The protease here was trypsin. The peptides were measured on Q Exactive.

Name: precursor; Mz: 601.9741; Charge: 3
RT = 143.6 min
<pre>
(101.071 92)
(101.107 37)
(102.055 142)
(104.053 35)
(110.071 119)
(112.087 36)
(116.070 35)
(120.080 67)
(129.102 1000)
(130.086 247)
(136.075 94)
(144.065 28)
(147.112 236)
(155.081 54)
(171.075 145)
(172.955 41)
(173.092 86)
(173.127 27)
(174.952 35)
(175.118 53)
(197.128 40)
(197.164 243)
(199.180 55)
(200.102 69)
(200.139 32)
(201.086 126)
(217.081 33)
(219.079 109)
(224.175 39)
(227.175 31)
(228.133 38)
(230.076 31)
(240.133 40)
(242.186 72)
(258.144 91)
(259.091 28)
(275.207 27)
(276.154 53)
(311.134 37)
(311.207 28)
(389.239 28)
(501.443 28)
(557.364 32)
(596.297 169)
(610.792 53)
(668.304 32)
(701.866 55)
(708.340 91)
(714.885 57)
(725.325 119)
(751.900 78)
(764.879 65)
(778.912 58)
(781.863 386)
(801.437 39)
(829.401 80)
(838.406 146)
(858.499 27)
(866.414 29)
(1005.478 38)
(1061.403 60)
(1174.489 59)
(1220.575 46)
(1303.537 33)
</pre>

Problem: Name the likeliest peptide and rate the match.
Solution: KIINDTNSEREDLEK
Estimated confidence: 99%
Alternative assignments: none close

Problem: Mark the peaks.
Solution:
129.102 y1-H2O
781.863 y13 2+
130.086 y1-NH3
147.112 y1
596.297 precursor-NH3 3+
838.406 y14 2+
102.055 imm. E
725.325 y12 2+
258.144 y2-H2O
708.340 b12 2+
829.401 b14 2+
242.186 b2
764.879 b13 2+
610.792 y10 2+
276.154 y2
1220.575 y10
224.175 b2-H2O
1005.478 y8
101.107 a1
112.087 imm. R-NH3
668.304 y11 2+
389.239 y3

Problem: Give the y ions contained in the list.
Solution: y1, y2, y3, y8, y10, y11, y12, y13 and y14.

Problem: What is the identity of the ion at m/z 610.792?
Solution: The m/z 610.792 peak is y10 2+, meaning the last 10 residues (TNSEREDLEK), charge 2+.

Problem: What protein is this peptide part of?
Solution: Uncharacterized protein (Bm12386, A0A4E9F1V6), residues 852 to 866 (not unique: other genes encoding it, 1).

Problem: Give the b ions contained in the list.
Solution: b2, b12, b13 and b14.